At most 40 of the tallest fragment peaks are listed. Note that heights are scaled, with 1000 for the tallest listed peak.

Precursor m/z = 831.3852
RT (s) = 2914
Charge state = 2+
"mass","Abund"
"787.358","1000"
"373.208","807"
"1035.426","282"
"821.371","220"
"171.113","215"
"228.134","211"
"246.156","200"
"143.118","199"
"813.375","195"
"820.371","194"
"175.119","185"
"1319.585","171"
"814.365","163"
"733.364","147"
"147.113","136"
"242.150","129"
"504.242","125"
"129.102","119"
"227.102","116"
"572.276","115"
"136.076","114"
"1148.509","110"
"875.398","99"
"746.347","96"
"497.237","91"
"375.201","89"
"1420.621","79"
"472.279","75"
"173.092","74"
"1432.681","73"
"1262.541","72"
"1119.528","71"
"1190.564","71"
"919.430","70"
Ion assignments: 373.208 y3, 1035.426 y8, 171.113 b2, 228.134 internal NL, 143.118 a2, 147.113 y1, 242.150 b3, 129.102 y1-H2O, 227.102 internal PE, 1148.509 y9, 875.398 y7, 746.347 y6, 497.237 b6-NH3, 1420.621 y12, 472.279 y4, 173.092 internal AT, 1262.541 y10
Potential peptides:
1. GLATGNLC(+57.02)ENC(+57.02)VPEK (prob. 99%)
PTMs: carbamidomethylation on C8 and carbamidomethylation on C11 | Calculated mass: 1660.7549 Da | Bonds covered: 10 of 14 | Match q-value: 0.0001 | From protein: High cysteine membrane protein EGF-like (GL50803_00114626, A8BWG3) | Residues: 311-325 | Neutral mass: 1660.756 Da

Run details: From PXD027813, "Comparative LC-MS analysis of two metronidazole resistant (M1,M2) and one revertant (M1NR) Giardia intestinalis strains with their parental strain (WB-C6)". The biological source of the sample is Giardia lamblia ATCC 50803. Experimental condition: material: trophozoite cells; medium: TYI-S-33; strain: WB-C6; genotype: parental, metronidazole sensitive. Protease for the digest: trypsin. Spectra from Q Exactive Plus, fragmentation method HCD.